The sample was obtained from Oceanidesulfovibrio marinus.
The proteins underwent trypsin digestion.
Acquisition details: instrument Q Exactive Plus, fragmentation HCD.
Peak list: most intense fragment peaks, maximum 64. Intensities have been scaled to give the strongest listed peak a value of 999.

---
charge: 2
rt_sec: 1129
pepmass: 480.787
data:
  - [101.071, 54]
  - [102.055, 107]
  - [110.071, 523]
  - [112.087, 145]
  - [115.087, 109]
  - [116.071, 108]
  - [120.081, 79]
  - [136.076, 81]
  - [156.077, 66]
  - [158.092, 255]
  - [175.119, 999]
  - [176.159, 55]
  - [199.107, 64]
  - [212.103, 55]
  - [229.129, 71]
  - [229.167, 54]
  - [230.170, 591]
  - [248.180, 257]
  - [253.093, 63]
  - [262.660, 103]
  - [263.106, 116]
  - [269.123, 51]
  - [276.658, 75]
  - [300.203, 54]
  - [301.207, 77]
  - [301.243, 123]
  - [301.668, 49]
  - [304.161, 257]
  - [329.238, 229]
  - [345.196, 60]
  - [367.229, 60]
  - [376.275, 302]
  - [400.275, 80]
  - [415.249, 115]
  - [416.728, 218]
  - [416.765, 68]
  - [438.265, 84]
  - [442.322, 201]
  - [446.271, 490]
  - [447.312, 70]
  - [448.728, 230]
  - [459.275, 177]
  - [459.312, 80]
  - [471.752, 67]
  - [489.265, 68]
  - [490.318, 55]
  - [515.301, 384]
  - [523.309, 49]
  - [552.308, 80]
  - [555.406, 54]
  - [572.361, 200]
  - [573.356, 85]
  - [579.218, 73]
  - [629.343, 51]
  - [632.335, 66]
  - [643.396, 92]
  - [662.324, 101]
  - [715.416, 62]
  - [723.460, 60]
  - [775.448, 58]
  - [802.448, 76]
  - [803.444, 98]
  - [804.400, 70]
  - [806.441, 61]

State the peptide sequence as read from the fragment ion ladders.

The precursor ion (m/z 480.787, charge 2+) has a neutral mass of 959.559 Da.

The y-ion series, read from the C-terminus, with a start of 19.018 (water plus a proton):
y1 175.119: +156.101 = R
y ion 446.271: +271.152 = a gap (residues unknown)
y ion 632.335: +186.064 = a gap that could be W, or A + D, or E + G
Spacing between the final y ion and MH+: 328.23 = V with the terminal +229.16

Reading from the N-terminal end, the b series starts at a proton (1.007):
b1 329.238: +328.231 = V with the terminal +229.16
b2 400.275: +71.037 = A
b3 515.301: +115.026 = perhaps D
b5 715.416: +200.115 = a gap that could be L/I + S, or T + V
Remaining mass between the last b ion and MH+ - H2O: 227.14 = a gap that could be A + R, or L/I + N, or Q + V

b 715.416 plus y 175.119 differs from the neutral mass plus two protons by 71.04 = A

From these steps alone: (tmt)-VA<gap 115.026><gap 200.115>AR.

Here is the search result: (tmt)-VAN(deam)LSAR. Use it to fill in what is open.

N(deam) accounts for the 115.026 gap (calc. 115.027).
LS accounts for the 200.115 gap (calc. 200.116).
Total: 959.560 Da calculated, 959.559 Da from the precursor.

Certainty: confident
Labelled peaks:
  112.087 imm. R-NH3
  158.092 y1-NH3
  175.119 y1
  229.129 y2-NH3
  230.170 cleaved tag
  301.243 a1
  329.238 b1
  400.275 b2
  446.271 y4
  515.301 b3
  632.335 y6
  715.416 b5